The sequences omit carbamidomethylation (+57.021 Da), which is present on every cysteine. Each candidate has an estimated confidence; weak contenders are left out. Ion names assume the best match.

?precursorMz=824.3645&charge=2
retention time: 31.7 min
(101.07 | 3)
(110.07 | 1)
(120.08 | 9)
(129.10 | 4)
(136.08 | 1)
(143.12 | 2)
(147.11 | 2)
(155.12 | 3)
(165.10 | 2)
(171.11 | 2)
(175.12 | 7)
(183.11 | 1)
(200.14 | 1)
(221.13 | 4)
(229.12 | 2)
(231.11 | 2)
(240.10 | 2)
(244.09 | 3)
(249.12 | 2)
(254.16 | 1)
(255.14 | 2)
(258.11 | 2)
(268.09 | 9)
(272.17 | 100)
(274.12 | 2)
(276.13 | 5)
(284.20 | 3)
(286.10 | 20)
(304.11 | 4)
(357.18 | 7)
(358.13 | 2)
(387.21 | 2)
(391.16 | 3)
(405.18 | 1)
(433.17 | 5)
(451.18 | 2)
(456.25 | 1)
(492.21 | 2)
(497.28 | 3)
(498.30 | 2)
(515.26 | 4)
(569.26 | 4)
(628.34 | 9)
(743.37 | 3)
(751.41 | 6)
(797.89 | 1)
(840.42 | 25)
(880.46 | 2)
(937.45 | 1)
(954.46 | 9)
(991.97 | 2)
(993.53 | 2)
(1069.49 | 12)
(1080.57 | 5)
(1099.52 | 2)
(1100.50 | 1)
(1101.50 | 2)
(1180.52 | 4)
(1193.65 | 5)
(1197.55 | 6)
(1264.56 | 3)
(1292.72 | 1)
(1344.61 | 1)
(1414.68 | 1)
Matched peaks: y1 +R (175.12) | y2 +P (272.17) | y4 +QD (515.26) | y5 +L (628.34) | y6 +D (743.37) | y7 +P (840.42) | y8 +N (954.46) | y9 +D (1069.49) | y10 +Q (1197.55) | y11 +F (1344.61) | b3 +DST (304.11) | b4 +F (451.18) | y2-H2O (254.16) | y2-NH3 (255.14) | y8-NH3 (937.45) | y10-NH3 (1180.52) | b3-H2O (286.10) | b4-H2O (433.17) | internal TF-CO (221.13) | internal DL (229.12) | internal TF-H2O (231.11) | internal QD (244.09) | internal TF (249.12) | internal FQ (276.13) | internal DLQ (357.18) | internal FQD (391.16) | internal PDLQD (569.26) | imm Q (101.07) | imm F (120.08)
Interpretation: DSTFQDNPDLQDPR
Confidence: confident, 99%
Modifications: none | Precursor mass error: -1.7 ppm | Explained intensity: 75% | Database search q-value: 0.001 | Species: Equus caballus | Neutral mass: 1646.714 Da

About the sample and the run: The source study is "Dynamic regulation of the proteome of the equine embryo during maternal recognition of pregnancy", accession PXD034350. The sample was taken from Equus caballus. The sample: material: embryo (conceptus). Peptides were produced with trypsin as the protease. Recorded with HCD fragmentation (instrument: Q Exactive HF).